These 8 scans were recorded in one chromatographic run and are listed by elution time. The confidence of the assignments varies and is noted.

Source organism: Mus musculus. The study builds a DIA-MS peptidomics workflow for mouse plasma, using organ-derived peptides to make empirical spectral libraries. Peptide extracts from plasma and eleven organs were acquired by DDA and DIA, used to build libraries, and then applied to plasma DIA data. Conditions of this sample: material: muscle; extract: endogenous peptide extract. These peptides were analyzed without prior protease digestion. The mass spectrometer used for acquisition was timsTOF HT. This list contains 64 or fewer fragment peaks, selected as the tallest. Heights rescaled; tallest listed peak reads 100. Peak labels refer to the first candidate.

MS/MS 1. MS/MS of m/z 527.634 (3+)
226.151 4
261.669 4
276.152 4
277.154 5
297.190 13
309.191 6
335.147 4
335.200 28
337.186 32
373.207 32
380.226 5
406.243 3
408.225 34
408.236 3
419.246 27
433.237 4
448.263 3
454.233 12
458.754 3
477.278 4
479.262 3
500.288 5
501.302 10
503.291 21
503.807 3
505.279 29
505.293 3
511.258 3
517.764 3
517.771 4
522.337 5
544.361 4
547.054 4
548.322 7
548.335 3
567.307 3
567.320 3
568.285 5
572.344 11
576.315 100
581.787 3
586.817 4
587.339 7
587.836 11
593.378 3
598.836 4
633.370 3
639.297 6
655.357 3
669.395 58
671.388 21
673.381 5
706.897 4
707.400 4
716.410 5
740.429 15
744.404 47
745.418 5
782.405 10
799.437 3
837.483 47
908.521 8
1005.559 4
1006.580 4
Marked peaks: y2 276.15 | y3 373.21 | y4 501.30 | y5 572.34 | y6 669.40 | y6 2+ 335.20 | y7 740.43 | y8 837.48 | y8 2+ 419.25 | y9 908.52 | y10 1005.56 | y10 2+ 503.29 | y12 2+ 587.34 | y14 2+ 671.39 | y15 2+ 706.90 | b4 337.19 | b5 408.23 | b6 505.28 | b7 576.32 | b9 744.40 | b8-H2O 655.36 | a4 309.19 | a5 380.23 | a6 477.28 | a7 548.32 | a9 716.41 | int PAK 297.19 | int PAKPK 522.34 | y15 2+ 13C 707.40
Possible identities:
* APAPAPAPAPAPAKPKE [near certain, 98%]
Modified residues: none | Chemical formula: C73H117N19O20 | Matched intensity: 79% | Organism: Mus musculus | Order not fixed by the main ion series: A1-P2, K16-E17

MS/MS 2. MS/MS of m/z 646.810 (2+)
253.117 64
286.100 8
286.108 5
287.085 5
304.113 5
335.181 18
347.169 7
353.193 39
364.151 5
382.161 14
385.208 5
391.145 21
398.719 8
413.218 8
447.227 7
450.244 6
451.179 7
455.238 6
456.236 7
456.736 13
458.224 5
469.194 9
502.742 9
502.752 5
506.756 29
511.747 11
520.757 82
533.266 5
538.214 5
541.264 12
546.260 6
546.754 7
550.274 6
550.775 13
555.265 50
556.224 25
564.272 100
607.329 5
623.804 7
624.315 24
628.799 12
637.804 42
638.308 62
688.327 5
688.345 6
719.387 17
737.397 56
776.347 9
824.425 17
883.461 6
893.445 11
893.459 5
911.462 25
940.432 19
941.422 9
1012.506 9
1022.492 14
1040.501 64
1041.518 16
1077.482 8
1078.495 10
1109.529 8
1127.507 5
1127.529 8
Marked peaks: y2 253.12 | y3 382.16 | y4 469.19 | y5 556.22 | y9 940.43 | y10 1077.48 | b3 353.19 | b4 450.24 | b6 624.32 | b7 737.40 | b8 824.43 | b9 911.46 | b9 2+ 456.24 | b10 1040.50 | b10 2+ 520.76 | b11 1127.53 | b11 2+ 564.27 | y3-H2O 364.15 | y4-H2O 451.18 | y5-H2O 538.21 | b3-H2O 335.18 | b7-H2O 719.39 | b9-H2O 893.45 | b9-H2O 2+ 447.23 | b10-H2O 1022.49 | b10-H2O 2+ 511.75 | b11-H2O 1109.53 | b11-H2O 2+ 555.27 | a9 883.46 | a10 1012.51 | precursor-H2O 2+ 637.80 | precursor-NH3 2+ 638.31 | int SSE 304.11 | int PSSI 385.21 | int SSES 391.15
Possible identities:
* SKHPSSISSESF [near certain, 99%]
Modified residues: none | Chemical formula: C55H85N15O21 | Matched intensity: 78% | Organism: Mus musculus | Order not fixed by the main ion series: S1-K2

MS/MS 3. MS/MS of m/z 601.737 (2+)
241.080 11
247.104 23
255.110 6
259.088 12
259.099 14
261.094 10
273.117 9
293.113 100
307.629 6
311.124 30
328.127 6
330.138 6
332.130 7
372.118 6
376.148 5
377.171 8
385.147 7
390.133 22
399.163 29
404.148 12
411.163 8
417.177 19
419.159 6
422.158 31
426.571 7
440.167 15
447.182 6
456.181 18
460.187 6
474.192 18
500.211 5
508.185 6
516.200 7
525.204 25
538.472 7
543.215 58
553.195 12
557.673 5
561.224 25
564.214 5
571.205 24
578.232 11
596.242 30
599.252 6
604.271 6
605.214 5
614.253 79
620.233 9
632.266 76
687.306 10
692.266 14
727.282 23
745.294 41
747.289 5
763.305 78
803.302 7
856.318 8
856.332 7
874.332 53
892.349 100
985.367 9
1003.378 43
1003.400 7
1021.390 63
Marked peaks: y2 311.12 | y3 440.17 | y4 571.21 | b4 273.12 | b5 330.14 | b6 417.18 | b7 474.19 | b8 561.22 | b9 632.27 | b10 763.31 | b11 892.35 | b12 1021.39 | y2-H2O 293.11 | y3-H2O 422.16 | y4-H2O 553.20 | b4-H2O 255.11 | b6-H2O 399.16 | b7-H2O 456.18 | b8-H2O 543.22 | b9-H2O 614.25 | b10-H2O 745.29 | b11-H2O 874.33 | b12-H2O 1003.38 | a9 604.27 | int AME 332.13 | int MEE 390.13 | int SAME 419.16
Possible identities:
* AGGSGSGSAMEEY [near certain, 99%]
Modified residues: none | Chemical formula: C47H71N13O22S | Matched intensity: 73% | Organism: Mus musculus | Order not fixed by the main ion series: A1-S4

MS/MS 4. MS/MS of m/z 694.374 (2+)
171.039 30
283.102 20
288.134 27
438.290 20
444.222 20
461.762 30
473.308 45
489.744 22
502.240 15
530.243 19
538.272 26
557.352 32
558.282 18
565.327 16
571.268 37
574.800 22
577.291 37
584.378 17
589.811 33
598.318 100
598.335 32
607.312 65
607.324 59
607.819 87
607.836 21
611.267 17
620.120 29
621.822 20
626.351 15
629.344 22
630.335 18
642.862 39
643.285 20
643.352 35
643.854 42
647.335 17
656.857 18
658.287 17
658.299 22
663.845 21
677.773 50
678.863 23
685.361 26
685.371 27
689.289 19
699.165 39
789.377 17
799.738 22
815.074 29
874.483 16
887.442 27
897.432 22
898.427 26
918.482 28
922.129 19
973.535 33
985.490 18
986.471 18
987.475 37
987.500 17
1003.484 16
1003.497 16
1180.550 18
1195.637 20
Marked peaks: y5 473.31 | b5 530.24 | b6 658.30 | b10 986.47 | b12 2+ 607.32 | b13 2+ 656.86 | b9-H2O 897.43 | b12-H2O 1195.64 | b12-H2O 2+ 598.32 | a5 502.24 | precursor-H2O 2+ 685.36
Possible identities:
* GSFTHQASVAKVVG [very likely, 90%]
Modified residues: none | Chemical formula: C61H98N18O19 | Matched intensity: 20% | Order not fixed by the main ion series: G1-H5, A7-V9, K11-V12

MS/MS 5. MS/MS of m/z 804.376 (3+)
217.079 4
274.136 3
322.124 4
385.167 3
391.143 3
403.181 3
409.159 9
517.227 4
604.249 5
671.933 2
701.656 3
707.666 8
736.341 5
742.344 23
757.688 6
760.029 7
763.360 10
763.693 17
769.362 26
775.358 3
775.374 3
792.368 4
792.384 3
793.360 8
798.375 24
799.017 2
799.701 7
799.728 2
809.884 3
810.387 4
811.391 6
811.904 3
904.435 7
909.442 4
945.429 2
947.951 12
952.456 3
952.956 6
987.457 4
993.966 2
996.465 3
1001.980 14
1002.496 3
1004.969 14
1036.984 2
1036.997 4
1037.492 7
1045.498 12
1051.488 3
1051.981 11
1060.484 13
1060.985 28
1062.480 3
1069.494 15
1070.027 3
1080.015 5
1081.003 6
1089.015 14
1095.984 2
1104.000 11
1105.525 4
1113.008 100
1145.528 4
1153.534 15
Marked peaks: y3 322.12 | y4 409.16 | y8 793.36 | y11 1145.53 | y15 2+ 811.39 | y16 2+ 904.44 | y17 2+ 947.95 | y18 2+ 1004.97 | y19 2+ 1069.49 | y20 2+ 1113.01 | y20 3+ 742.34 | y21 3+ 775.36 | b3 274.14 | b4 403.18 | b5 517.23 | b6 604.25 | b14 2+ 809.88 | b17 2+ 945.43 | b18 2+ 1001.98 | b19 2+ 1045.50 | b20 2+ 1089.02 | b21 2+ 1153.53 | y2-H2O 217.08 | y4-H2O 391.14 | y18-NH3 2+ 996.47 | y19-H2O 2+ 1060.48 | y19-NH3 2+ 1060.99 | y20-H2O 2+ 1104.00 | b4-H2O 385.17 | b19-NH3 2+ 1036.98 | b20-H2O 2+ 1080.02 | precursor-H2O 3+ 798.38 | b14 2+ 13C 810.39
Possible identities:
* SVSENSWSNFKSKHPSSISSES [near certain, 99%]
Modified residues: none | Chemical formula: C102H155N29O39 | Matched intensity: 68% | Organism: Mus musculus | Order not fixed by the main ion series: S8-K11, S12-H14, P15-S17

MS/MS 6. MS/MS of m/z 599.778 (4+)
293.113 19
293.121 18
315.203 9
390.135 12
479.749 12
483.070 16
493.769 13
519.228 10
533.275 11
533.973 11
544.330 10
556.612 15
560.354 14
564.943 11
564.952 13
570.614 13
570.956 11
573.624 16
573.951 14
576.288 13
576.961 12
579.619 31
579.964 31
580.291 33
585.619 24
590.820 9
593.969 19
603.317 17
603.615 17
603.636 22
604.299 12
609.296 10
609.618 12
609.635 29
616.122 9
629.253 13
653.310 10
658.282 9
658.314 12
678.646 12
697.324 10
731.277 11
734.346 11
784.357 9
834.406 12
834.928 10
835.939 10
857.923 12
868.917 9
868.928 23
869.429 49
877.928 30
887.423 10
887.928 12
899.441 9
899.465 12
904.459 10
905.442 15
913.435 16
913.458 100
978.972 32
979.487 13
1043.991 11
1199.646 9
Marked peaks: b18 2+ 834.41 | b18 3+ 556.61 | b19 2+ 877.93 | b19 3+ 585.62 | b20 2+ 913.46 | b20 3+ 609.30 | b21 2+ 978.97 | y2-H2O 293.11 | b19-H2O 2+ 868.93 | b19-NH3 2+ 869.43 | b20-H2O 2+ 904.46
Possible identities:
* PSSSHMGIKIRAGGSGSGSAMEEY [toss-up, 60%]

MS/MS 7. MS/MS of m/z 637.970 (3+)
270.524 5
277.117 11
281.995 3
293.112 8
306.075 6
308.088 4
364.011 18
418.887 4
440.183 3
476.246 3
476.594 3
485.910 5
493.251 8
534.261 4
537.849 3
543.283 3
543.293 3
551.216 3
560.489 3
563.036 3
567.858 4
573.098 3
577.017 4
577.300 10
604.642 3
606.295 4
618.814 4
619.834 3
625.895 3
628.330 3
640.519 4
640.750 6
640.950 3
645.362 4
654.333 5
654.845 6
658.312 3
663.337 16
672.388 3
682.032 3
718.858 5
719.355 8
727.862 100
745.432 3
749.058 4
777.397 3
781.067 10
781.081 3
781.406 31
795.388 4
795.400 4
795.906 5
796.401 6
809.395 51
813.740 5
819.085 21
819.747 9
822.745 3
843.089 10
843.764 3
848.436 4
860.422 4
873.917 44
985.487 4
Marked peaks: b5 543.29 | b7 777.40 | b8 848.44 | b9 985.49 | b9 2+ 493.25 | b11 2+ 577.30 | b13 2+ 663.34 | b14 2+ 727.86 | b15 2+ 809.40 | b16 2+ 873.92 | y2-H2O 277.12 | y3-H2O 440.18 | b12-H2O 2+ 618.81 | b13-H2O 2+ 654.33 | b14-H2O 2+ 718.86 | b14-NH3 2+ 719.36 | int EY 293.11
Possible identities:
* [Acetyl]-SGRTVPHAHPATAEYEF [near certain, 99%]
Modified residues: acetylation on the N-terminus | Chemical formula: C85H122N24O27 | Matched intensity: 53% | Organism: Mus musculus | Order not fixed by the main ion series: S1-V5, P6-H7, P10-A11, T12-A13

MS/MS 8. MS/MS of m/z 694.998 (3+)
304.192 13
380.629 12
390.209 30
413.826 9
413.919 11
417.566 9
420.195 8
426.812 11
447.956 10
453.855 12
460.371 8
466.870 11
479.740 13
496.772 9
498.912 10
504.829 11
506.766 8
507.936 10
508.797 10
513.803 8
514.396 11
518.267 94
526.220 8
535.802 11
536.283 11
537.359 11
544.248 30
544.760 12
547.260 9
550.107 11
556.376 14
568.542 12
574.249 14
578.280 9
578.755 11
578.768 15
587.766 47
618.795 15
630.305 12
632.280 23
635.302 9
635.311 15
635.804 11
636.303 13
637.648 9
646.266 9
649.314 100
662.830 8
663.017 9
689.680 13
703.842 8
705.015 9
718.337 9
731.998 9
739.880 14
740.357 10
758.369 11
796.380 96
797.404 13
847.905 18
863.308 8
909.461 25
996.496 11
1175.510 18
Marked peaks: y3 390.21 | y4 518.27 | y5 649.31 | y6 796.38 | y7 909.46 | y8 996.50 | b8 758.37 | b11 2+ 544.25 | b12 2+ 587.77 | y5-NH3 632.28 | b8-H2O 740.36 | b12-H2O 2+ 578.76 | b13-H2O 2+ 635.30 | b13-H2O 2+ 13C 635.80 | b13-H2O 2+ 13C2 636.30
Possible identities:
* IKGGSDEAAEESLFMQSQR [very likely, 90%]
Modified residues: none | Chemical formula: C86H139N25O33S | Matched intensity: 49% | Order not fixed by the main ion series: I1-A8, A9-E11, S17-R19